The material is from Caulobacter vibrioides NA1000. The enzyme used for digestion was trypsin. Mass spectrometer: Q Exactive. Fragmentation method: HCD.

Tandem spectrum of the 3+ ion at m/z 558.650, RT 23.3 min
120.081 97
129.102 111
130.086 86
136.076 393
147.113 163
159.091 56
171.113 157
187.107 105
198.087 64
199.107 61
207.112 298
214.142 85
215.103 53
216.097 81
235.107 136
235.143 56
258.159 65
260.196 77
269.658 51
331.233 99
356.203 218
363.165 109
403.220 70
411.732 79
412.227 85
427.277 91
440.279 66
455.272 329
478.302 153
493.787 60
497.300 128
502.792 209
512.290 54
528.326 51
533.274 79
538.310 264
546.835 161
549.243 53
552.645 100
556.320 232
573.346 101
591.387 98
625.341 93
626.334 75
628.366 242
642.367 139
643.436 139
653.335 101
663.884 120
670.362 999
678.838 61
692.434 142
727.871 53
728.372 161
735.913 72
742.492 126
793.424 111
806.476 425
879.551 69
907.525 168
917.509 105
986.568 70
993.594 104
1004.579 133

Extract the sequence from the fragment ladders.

Charge 3+ and m/z 558.650 put the neutral mass of the precursor at 1672.928 Da.

y ions, from the C-terminus, starting at water plus a proton (19.018):
y1 147.113: +128.095 = K
y2 260.196: +113.083 = L/I
y3 331.233: +71.037 = A
y4 478.302: +147.069 = F
y5 591.387: +113.085 = L/I
y6 692.434: +101.047 = T
y7 806.476: +114.042 = N
y8 907.525: +101.049 = T
y9 1004.579: +97.054 = P
Spacing between the final y ion and MH+: 669.36 = a stretch of undetermined residues

b ions, from the N-terminus, starting at a proton (1.007):
b(n) 356.203: +355.196 = a stretch of undetermined residues
b(n) 455.272: +99.069 = V
b(n) 556.320: +101.048 = T
b(n) 670.362: +114.042 = N

So far the sequence reads [gap 355.196]VTNPTNTLFALK, with masses in place of the unread parts. L is written for L/I.

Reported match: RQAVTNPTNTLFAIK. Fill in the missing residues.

RQA weighs 355.197, for the gap of 355.196.
Whole peptide: calculated 1672.926 Da, measured 1672.928.

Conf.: almost certain, 99%
Fragment ions: 120.081: imm. F | 129.102: y1-H2O | 130.086: y1-NH3 | 147.113: y1 | 171.113: internal AV | 198.087: internal TN-H2O | 199.107: internal PT | 216.097: internal TN | 260.196: y2 | 269.658: b5-H2O(2+) | 331.233: y3 | 356.203: b3 | 427.277: a4 | 455.272: b4 | 478.302: y4 | 493.787: y9-H2O(2+) | 502.792: y9(2+) | 528.326: a5 | 533.274: b10-H2O(2+) | 538.310: b5-H2O | 552.645: parent-H2O(3+) | 556.320: b5 | 591.387: y5 | 642.367: a6 | 653.335: b6-NH3 | 670.362: b6 | 692.434: y6 | 806.476: y7 | 907.525: y8 | 986.568: y9-H2O | 1004.579: y9
Likely co-fragmented peptide: AYQWVDGSAYVNHVQLVRK, 4+, precursor 559.04. Ions: 235.107: b2 | 363.165: b3 | 549.243: b4 | 742.492: y6 | 879.551: y7 | 993.594: y8